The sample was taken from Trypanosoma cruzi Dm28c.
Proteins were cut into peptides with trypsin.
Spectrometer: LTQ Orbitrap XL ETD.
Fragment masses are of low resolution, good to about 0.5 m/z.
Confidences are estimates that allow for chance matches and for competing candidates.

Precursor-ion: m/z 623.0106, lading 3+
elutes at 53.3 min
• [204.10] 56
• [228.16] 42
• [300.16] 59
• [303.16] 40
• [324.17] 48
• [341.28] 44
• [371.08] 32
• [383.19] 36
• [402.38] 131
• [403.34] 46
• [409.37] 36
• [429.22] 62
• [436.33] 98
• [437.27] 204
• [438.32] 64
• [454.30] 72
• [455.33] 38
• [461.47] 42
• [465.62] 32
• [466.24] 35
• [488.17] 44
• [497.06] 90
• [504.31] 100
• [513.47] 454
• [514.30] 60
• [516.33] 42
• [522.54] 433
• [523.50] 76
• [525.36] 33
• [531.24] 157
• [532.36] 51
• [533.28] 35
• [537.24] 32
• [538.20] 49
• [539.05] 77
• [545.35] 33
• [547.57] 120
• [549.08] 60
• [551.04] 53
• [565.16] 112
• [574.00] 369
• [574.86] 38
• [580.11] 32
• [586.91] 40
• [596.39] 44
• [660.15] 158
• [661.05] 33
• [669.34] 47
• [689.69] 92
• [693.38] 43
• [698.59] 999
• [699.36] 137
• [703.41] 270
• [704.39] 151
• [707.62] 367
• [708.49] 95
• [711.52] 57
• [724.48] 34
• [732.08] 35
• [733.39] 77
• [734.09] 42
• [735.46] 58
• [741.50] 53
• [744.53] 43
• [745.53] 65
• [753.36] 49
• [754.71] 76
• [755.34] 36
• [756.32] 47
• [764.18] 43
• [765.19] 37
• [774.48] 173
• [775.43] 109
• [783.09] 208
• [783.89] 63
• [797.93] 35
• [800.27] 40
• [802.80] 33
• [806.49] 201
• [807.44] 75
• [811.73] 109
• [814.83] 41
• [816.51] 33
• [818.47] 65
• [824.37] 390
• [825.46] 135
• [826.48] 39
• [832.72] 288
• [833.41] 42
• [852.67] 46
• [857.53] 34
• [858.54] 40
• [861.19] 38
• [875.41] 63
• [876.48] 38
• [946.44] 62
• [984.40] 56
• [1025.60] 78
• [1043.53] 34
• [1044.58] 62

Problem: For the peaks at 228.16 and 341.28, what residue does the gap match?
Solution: The separation is 113.12, consistent with leucine or isoleucine (L/I) at residue mass 113.08.

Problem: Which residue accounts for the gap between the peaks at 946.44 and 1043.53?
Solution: Observed 97.09, residue mass 97.05, matched to proline (P).

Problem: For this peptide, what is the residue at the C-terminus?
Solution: K, that is, lysine.

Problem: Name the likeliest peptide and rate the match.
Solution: QVLLPSDAPATATAEVVGK [0.99]

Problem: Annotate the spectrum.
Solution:
y2 204.10
b2 228.16
y3 303.16
b3 341.28
y4 402.38
y4 iso1 403.34
b4-H2O 436.33
b4-NH3 437.27
b4 454.30
b10 2+ 497.06
y11 2+ 522.54
y5 531.24
y5 iso1 532.36
b11 2+ 547.57
b12-H2O 2+ 574.00
b14-H2O 2+ 660.15
y15-H2O 2+ 698.59
y7 703.41
y7 iso1 704.39
y15 2+ 707.62
b7 753.36
y8 774.48
y8 iso1 775.43
b16 2+ 783.09
b8-H2O 806.49
b8 824.37
b8 iso1 825.46
b17 2+ 832.72
y9 875.41
y9 iso1 876.48
y10 946.44
y11 1043.53

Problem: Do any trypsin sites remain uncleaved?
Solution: There are none.

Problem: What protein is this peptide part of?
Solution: Trans-sialidase (TCDM_03085, V5DL56), residues 127 to 145.

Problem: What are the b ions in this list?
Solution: b2, b3, b4, b7, b8, b10, b11, b16 and b17.

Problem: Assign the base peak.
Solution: m/z 698.59 is due to y15-H2O 2+, that is, the last 15 residues (PSDAPATATAEVVGK), charge 2+ after loss of water.